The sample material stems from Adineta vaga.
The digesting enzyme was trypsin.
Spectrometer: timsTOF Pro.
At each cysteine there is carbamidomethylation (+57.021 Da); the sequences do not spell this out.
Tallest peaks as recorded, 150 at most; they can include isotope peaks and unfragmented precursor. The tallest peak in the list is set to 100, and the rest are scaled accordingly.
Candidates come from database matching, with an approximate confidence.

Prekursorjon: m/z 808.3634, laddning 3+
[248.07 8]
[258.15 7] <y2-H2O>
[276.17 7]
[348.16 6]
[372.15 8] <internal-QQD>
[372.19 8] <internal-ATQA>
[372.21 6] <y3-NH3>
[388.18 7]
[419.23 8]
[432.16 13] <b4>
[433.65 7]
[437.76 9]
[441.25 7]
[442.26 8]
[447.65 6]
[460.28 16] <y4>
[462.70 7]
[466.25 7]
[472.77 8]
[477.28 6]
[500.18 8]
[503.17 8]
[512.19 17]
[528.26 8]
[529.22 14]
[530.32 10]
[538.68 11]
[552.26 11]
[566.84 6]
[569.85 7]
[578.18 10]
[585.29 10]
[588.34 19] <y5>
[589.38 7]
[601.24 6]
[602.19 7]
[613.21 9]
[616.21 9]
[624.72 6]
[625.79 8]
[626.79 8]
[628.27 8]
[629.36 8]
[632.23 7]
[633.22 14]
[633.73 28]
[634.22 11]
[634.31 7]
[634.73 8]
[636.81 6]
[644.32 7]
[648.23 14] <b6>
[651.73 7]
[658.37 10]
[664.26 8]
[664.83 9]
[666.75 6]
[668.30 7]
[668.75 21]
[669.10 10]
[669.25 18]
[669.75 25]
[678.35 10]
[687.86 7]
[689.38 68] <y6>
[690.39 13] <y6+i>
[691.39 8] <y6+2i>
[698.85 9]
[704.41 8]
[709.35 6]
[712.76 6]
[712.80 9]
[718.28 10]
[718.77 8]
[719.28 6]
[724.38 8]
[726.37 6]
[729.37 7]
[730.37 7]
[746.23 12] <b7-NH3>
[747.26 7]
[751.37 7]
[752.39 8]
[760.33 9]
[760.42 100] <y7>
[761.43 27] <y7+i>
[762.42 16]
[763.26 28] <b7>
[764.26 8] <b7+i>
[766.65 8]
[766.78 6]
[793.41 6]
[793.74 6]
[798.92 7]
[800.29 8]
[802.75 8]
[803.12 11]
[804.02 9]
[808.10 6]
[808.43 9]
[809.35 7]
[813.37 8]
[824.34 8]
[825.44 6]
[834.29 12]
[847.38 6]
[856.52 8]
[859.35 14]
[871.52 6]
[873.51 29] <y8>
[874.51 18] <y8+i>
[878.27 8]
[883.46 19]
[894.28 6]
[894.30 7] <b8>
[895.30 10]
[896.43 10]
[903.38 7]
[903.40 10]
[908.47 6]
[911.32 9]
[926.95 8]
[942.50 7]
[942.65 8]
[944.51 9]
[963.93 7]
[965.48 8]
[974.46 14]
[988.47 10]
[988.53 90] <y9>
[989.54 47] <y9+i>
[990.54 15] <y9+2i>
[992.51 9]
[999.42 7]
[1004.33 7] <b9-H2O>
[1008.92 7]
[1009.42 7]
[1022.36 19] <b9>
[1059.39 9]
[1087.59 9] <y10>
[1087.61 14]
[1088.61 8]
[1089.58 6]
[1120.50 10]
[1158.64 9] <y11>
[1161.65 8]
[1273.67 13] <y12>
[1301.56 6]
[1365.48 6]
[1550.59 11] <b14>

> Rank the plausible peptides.
NADMSEDMQQDAVDIATQALEK
Reliability: 0.99
Also possible: none in contention

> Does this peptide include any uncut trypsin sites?
The peptide contains none.

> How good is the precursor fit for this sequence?
Calc. m/z 808.3615, error +2.3 ppm.

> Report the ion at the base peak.
m/z 760.42, ion y7, the last 7 residues (ATQALEK), charge 1+.